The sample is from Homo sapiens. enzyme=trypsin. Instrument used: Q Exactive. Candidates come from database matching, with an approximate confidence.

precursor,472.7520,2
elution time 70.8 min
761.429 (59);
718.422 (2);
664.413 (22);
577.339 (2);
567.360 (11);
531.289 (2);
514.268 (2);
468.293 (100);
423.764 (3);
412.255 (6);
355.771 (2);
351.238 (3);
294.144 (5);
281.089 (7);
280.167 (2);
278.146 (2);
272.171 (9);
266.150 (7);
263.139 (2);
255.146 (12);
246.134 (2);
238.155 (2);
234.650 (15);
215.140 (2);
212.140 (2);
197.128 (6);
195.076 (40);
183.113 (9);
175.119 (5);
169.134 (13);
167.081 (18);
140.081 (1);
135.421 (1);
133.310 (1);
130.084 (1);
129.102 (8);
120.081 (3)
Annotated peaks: 175.119 y1; 272.171 y2; 468.293 y4; 234.650 y4++; 567.360 y5; 664.413 y6; 281.089 b2; 255.146 y2-NH3; 183.113 b2-H3PO4; 280.167 b3-H3PO4; 423.764 precursor-H3PO4++; 169.134 internal-PV-CO; 197.128 internal-PV
Ranking:
#1 LS[Phospho]PVPVPR (confidence 0.99)
PTMs: phosphorylation on S2
Elemental formula: C40H70N11O13P
Backbone bonds with an ion: 5 of 7
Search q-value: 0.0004
Protein: RNA-binding protein Raly (RALY, Q9UKM9)
Protein's organism: Homo sapiens
Neutral mass: 943.489 Da